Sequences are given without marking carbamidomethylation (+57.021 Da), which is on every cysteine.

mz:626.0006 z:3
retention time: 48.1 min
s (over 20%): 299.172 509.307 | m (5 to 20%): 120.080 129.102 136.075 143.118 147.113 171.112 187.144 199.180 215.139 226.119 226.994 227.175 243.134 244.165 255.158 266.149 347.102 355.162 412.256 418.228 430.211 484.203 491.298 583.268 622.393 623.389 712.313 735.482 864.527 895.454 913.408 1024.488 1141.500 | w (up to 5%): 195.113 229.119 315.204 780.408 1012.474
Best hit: VAQMPQEEVELLPPAPK, 99%
Elemental formula: C84H138N20O26S | Theoretical neutral mass: 1874.9812 Da | Backbone bonds with an ion: 12 of 16 | Protein match: Bromodomain-containing protein 3 (BRD3, Q15059) | Protein's organism: Homo sapiens | Observed mass: 1874.980 Da | Order taken from the database: V1-A2, P5-E8
Matched peaks: 147.113: y1, 244.165: y2, 315.204: y3, 412.256: y4, 509.307: y5, 255.158: y5^2+, 622.393: y6, 735.482: y7, 864.527: y8, 171.112: b2, 299.172: b3, 430.211: b4, 913.408: b8, 1012.474: b9, 129.102: y1-H2O, 780.408: y14-H2O^2+, 143.118: a2, 195.113: int. PP, 199.180: int. LL-CO, 215.139: int. EL-CO, 226.119: int. PQ, 227.175: int. LL, 229.119: int. EV, 243.134: int. EL, 266.149: int. PPA, 355.162: int. PQE, 484.203: int. PQEE, 583.268: int. PQEEV, 712.313: int. PQEEVE

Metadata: The sample was taken from Homo sapiens. The digest was prepared with trypsin. These are HCD spectra acquired on Orbitrap Exploris 480.